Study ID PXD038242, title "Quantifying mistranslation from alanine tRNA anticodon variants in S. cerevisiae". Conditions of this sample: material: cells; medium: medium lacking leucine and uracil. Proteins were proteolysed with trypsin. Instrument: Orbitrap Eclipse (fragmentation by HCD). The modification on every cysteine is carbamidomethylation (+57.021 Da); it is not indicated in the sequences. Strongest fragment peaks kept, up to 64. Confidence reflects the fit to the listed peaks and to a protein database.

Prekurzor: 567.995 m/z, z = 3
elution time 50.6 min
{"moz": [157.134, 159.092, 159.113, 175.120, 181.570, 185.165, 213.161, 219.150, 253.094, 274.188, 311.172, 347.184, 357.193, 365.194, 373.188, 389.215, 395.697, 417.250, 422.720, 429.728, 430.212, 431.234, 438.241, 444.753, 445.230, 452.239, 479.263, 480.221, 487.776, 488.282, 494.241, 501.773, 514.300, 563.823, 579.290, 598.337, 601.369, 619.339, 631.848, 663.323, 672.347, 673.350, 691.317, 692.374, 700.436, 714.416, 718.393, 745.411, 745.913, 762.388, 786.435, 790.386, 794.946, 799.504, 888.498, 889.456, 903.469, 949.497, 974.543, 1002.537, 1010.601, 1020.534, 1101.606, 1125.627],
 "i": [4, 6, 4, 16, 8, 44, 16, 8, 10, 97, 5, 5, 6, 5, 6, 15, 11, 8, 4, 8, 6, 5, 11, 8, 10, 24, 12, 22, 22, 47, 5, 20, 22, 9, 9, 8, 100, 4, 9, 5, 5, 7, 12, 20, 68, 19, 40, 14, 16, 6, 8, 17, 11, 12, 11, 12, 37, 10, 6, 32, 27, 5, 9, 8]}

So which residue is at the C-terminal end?
R, that is, arginine.

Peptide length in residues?
Number of residues: 15.

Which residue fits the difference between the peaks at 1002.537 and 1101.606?
Between the peaks lies a gap of 99.069, matching valine (V), for which the residue mass is 99.068.

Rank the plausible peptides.
IVGK(ac)HDPNVVLVDVR
ID confidence: 99%

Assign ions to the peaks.
175.120	y1
274.188	y2
389.215	y3
488.282	y4
601.369	y5
700.436	y6
799.504	y7
1010.601	y9
1125.627	y10
631.848	y11(2+)
745.411	y13(2+)
794.946	y14(2+)
213.161	b2
692.374	b6
903.469	b8
452.239	b8(2+)
1002.537	b9
501.773	b9(2+)
1101.606	b10
786.435	y14-NH3(2+)
185.165	a2
974.543	a9
253.094	HD internal
311.172	PNV internal
365.194	GK(ac)H internal
480.221	GK(ac)HD internal
745.913	y13(2+) isotope